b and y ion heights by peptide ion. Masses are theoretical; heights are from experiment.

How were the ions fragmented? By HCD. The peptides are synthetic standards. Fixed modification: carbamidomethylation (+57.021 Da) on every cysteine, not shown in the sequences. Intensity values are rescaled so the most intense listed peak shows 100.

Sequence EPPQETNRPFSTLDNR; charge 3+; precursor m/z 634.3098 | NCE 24
227.103 4 b2
289.162 17 y2
404.189 3 y3
475.241 4 y8++
517.273 4 y4
610.313 26 y10++
618.321 6 y5
660.836 60 y11++
705.353 9 y6
725.358 47 y12++
789.387 21 y13++
837.913 100 y14++
852.421 1 y7
949.474 9 y8

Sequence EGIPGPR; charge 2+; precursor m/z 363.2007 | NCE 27
175.119 2 y1
187.071 14 b2
213.627 60 y4++
272.172 4 y2
300.155 1 b3
329.193 16 y3
426.246 100 y4
539.330 1 y5
596.352 2 y6

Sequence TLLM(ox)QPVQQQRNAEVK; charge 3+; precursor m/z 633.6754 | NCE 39
147.113 55 y1
215.139 100 b2
246.181 55 y2
328.223 19 b3
375.224 5 y3
446.261 5 y4
475.258 5 b4
486.765 2 y8++
550.794 12 y9++
560.304 5 y5
600.328 6 y10++
603.317 2 b5
648.855 80 y11++
700.370 2 b6
712.884 6 y12++
716.405 11 y6
786.402 8 y13++
827.422 9 b14++
842.944 2 y14++
844.464 15 y7
972.522 23 y8
1100.581 31 y9
1199.649 17 y10
1296.702 69 y11
1424.760 7 y12

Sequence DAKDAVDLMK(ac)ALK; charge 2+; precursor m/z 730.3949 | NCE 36
147.113 44 y1
187.071 21 b2
260.197 30 y2
315.166 35 b3
331.234 44 y3
373.236 2 y6++
430.193 67 b4
501.230 29 b5
501.340 63 y4
565.282 2 b10++
573.315 5 y10++
600.299 19 b6
632.380 43 y5
637.363 31 y11++
672.881 3 y12++
715.326 9 b7
745.464 49 y6
828.410 11 b8
860.491 87 y7
959.559 50 y8
1030.597 62 y9
1145.623 100 y10
1200.593 3 b11
1273.718 8 y11

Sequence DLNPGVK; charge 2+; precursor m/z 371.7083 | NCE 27
147.113 11 y1
200.631 2 y4++
229.118 26 b2
246.181 10 y2
257.653 1 y5++
303.203 17 y3
314.195 2 y6++
343.161 4 b3
400.255 94 y4
514.298 100 y5
627.382 3 y6

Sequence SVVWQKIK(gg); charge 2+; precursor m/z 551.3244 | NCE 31
187.108 97 b2
261.156 32 y1
286.176 15 b3
374.240 24 y2
408.740 20 y5++
458.274 5 y6++
472.255 9 b4
502.335 55 y3
630.393 54 y4
816.473 100 y5
841.493 11 b7
915.541 44 y6

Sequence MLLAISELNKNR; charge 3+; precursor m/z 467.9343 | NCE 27
175.119 2 y1
245.132 23 b2
289.162 2 y2
322.696 1 y5++
358.216 4 b3
387.217 2 y6++
417.257 3 y3
430.733 18 y7++
487.275 31 y8++
522.793 50 y9++
531.300 7 y4
579.336 100 y10++
635.878 26 y11++
644.384 8 y5
773.426 5 y6
860.458 25 y7
973.543 6 y8
1044.580 3 y9